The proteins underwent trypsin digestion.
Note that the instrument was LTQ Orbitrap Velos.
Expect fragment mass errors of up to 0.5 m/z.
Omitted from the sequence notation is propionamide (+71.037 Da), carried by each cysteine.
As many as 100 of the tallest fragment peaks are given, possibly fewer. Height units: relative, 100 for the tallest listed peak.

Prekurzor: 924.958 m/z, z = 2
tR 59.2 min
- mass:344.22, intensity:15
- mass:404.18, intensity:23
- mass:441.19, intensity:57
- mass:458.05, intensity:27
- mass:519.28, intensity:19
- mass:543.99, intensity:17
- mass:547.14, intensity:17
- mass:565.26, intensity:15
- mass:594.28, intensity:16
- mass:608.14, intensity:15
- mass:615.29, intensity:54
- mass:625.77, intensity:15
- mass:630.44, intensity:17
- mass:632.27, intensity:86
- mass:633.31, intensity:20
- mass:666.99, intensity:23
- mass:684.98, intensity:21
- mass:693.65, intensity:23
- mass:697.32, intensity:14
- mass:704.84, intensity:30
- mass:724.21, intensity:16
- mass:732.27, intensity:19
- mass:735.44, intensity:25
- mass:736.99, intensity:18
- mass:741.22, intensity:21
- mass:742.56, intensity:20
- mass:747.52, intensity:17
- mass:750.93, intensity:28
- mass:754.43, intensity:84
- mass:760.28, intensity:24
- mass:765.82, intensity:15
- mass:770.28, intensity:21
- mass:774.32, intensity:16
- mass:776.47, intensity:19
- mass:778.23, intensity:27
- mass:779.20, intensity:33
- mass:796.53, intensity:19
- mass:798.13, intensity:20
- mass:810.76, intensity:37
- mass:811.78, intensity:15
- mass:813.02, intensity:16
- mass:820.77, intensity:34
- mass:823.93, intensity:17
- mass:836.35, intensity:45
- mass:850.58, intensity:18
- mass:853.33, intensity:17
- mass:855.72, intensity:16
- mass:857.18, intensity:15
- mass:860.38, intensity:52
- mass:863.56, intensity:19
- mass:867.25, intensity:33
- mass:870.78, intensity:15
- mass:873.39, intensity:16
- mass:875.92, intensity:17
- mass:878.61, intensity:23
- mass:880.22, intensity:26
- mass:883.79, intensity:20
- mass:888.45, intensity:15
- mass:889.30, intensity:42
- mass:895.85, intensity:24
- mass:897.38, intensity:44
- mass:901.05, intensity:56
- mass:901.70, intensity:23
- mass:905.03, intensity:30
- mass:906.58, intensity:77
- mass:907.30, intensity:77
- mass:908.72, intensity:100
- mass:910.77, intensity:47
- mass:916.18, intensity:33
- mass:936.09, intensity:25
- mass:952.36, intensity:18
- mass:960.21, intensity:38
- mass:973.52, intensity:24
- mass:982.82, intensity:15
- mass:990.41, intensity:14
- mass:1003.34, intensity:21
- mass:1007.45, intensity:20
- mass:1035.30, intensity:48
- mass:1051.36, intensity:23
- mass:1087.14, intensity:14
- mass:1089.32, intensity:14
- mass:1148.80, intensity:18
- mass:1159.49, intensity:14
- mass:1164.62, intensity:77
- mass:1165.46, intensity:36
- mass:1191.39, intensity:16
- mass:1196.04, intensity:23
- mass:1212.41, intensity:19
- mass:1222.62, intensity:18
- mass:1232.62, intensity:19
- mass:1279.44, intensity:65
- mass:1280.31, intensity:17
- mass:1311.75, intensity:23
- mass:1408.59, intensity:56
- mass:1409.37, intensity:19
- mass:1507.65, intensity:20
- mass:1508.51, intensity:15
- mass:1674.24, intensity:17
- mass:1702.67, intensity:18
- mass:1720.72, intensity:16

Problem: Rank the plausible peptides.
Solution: DLIVEDLQSTSEDKEK
Conf.: almost certain

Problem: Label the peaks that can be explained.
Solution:
- 404.18: y(3)
- 441.19: b(4)
- 519.28: y(4)
- 704.84: y(12)^2+
- 735.44: y(6)
- 754.43: y(13)^2+
- 770.28: a(7)
- 810.76: y(14)^2+
- 836.35: y(7)
- 867.25: y(15)^2+
- 916.18: p-18^2+
- 1051.36: y(9)
- 1164.62: y(10)
- 1165.46: y(10) iso1
- 1279.44: y(11)
- 1280.31: y(11) iso1
- 1408.59: y(12)
- 1507.65: y(13)
- 1508.51: y(13) iso1
- 1702.67: b(15)

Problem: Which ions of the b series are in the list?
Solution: b4 and b15.

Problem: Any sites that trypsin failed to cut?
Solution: 1, located after K14.

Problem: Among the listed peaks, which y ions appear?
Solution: y3, y4, y6, y7, y9, y10, y11, y12, y13, y14 and y15.